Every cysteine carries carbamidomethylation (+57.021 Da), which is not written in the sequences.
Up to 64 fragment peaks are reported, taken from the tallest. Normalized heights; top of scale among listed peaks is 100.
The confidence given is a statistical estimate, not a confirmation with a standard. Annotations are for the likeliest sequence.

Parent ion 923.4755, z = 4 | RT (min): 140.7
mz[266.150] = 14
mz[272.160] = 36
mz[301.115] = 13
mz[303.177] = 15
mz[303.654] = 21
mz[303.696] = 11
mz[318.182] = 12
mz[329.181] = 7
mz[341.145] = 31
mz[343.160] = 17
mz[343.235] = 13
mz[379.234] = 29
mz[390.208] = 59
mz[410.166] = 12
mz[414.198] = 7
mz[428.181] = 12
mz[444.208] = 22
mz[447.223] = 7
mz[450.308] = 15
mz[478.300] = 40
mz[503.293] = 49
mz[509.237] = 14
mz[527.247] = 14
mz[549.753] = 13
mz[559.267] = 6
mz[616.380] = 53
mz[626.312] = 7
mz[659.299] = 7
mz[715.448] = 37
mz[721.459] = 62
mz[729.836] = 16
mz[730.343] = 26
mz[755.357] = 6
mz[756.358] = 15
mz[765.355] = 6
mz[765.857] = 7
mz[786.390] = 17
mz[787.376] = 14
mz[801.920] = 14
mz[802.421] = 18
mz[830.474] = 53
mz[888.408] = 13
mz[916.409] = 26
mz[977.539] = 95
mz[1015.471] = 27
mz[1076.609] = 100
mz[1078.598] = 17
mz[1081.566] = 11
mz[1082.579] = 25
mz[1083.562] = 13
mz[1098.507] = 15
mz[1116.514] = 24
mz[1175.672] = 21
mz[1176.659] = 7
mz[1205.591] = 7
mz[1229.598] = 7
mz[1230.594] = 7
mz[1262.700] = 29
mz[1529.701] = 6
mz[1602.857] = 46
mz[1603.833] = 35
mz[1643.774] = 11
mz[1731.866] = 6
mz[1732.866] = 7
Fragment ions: y9 at 1076.61 | y8 at 977.54 | y3 at 390.21 | y7 at 830.47 | y5 at 616.38 | y4 at 503.29 | y14 at 1602.86 | y6 at 715.45 | internal EPN at 341.15 | y11 at 1262.70 | b10 at 1015.47 | b9 at 916.41 | b7 at 730.34 | b11 at 1116.51 | internal TLND at 444.21 | y10 at 1175.67 | y14++ iso1 at 802.42 | internal LND at 343.16 | b14++ at 729.84 | b11-H2O at 1098.51 | y2 at 303.18 | b15-H2O++ at 756.36 | y14++ at 801.92 | internal PNESV at 527.25 | internal NDA at 301.12 | b11-H2O++ at 549.75 | a9 at 888.41 | internal IFG at 318.18 | y19++ at 1081.57 | internal DAIF at 447.22 | b12 iso1 at 1230.59 | internal LNDA at 414.20 | b12 at 1229.60 | y15 iso1 at 1732.87 | b6 at 659.30 | internal PNESVV at 626.31 | b15++ iso1 at 765.86 | internal KEA at 329.18 | b15++ at 765.36 | b15 at 1529.70 | y15 at 1731.87
Candidate: DQTGKEAGEVTLNDAIFGIEPNESVVFDVIISQR [90%]
Monoisotopic mass: 3689.8424 Da
Mass error: +8.2 ppm
Intensity explained: 69%
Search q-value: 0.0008
From protein: Large ribosomal subunit protein uL4 (rplD, A0AAX1K1J5)
Protein positions: 8-41
Organism: Streptococcus mutans
Observed mass: 3689.873 Da

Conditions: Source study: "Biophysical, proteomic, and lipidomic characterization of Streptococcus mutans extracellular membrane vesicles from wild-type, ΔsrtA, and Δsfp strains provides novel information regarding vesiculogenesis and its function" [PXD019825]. The material is from Streptococcus mutans serotype C. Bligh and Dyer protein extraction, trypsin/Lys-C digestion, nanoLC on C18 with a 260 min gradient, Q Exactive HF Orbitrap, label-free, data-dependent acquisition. Recorded for this sample: material: cytoplasmic membrane; medium: Terleckyj defined medium; genotype: wild type. Digestion: trypsin. The peptides were measured on Q Exactive HF.